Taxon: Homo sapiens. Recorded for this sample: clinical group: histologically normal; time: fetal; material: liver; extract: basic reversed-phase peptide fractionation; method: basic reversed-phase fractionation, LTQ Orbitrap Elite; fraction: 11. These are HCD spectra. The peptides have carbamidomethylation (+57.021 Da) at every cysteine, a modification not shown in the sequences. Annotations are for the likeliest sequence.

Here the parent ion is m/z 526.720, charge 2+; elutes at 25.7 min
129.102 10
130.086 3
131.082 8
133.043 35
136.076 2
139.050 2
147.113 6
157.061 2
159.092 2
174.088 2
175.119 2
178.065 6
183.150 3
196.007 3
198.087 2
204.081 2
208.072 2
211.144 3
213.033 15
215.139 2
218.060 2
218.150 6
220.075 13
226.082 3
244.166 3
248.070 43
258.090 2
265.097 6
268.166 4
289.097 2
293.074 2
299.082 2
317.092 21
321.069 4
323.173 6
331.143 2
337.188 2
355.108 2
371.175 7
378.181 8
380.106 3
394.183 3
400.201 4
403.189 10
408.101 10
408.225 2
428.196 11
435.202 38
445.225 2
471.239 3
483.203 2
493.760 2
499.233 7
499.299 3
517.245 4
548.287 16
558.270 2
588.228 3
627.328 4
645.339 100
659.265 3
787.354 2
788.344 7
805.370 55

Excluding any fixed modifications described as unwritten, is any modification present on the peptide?
Negative.

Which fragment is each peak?
y1+ (147.113), y2+ (218.150), y3+ (378.181), y4+ (435.202), y5+ (548.287), y6+ (645.339), y6++ (323.173), y7+ (805.370), y7++ (403.189), y8++ (483.203), b2+ (248.070), b3+ (408.101), y1-H2O+ (129.102), y1-NH3+ (130.086), y7-NH3+ (788.344), a2+ (220.075), a3+ (380.106), PL-CO internal (183.150), PL internal (211.144), GC internal (218.060), CP internal (258.090), PLG internal (268.166), GCA internal (289.097), CC-CO internal (293.074), CC internal (321.069), LGC internal (331.143), CPL internal (371.175), CPLG internal (428.196), PLGCA internal (499.233), C(cam) immonium (133.043)

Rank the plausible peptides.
{"SCCPLGCAK": 0.99}

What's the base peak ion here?
The ion at m/z 645.339 is y6+, corresponding to the last 6 residues (PLGCAK), charge 1+.

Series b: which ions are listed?
b2 and b3.